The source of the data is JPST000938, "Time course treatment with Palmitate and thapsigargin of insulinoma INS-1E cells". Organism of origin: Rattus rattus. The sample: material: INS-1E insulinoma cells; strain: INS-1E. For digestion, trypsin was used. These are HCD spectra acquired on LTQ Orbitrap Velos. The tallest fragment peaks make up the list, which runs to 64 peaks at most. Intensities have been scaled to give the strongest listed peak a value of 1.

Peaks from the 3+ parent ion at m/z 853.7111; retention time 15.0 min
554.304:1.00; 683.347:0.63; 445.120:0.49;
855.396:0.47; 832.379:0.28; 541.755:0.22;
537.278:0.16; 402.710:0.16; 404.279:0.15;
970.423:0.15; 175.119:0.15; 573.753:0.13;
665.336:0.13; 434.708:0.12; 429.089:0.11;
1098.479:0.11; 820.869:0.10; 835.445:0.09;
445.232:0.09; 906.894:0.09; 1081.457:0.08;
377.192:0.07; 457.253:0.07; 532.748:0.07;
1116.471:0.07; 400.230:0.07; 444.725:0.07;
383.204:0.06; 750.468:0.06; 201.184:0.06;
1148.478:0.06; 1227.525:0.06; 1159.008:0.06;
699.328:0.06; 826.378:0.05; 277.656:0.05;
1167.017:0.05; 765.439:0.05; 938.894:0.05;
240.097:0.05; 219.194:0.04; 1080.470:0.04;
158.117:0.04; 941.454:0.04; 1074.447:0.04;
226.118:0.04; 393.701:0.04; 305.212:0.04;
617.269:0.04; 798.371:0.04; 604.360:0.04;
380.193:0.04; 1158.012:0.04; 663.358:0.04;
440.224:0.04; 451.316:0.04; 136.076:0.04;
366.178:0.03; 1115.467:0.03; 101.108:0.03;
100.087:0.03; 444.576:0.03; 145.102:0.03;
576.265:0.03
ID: (itraq8)-M(diox)REDYDSVEQDGDEPGPQR
Match confidence: 0.90
Matched intensity: 55%; Stretches of unproven order: M1-E3, Y5-D6, P17-Q18
Annotated peaks: 136.08 Imm-Y | 175.12 y1 | 226.12 PQ internal | 277.66 y5^2 | 305.21 tag ion | 377.19 b3^2 | 380.19 PGPQ internal | 383.20 y3-NH3 | 400.23 y3 | 434.71 b4^2 | 440.22 y4-NH3 | 457.25 y4 | 537.28 y5-NH3 | 554.30 y5 | 573.75 b6^2 | 617.27 b7^2 | 665.34 y6-H2O | 683.35 y6 | 798.37 y7 | 855.40 y8 | 938.89 b13^2 | 970.42 y9 | 1081.46 y10-NH3 | 1098.48 y10 | 1227.53 y11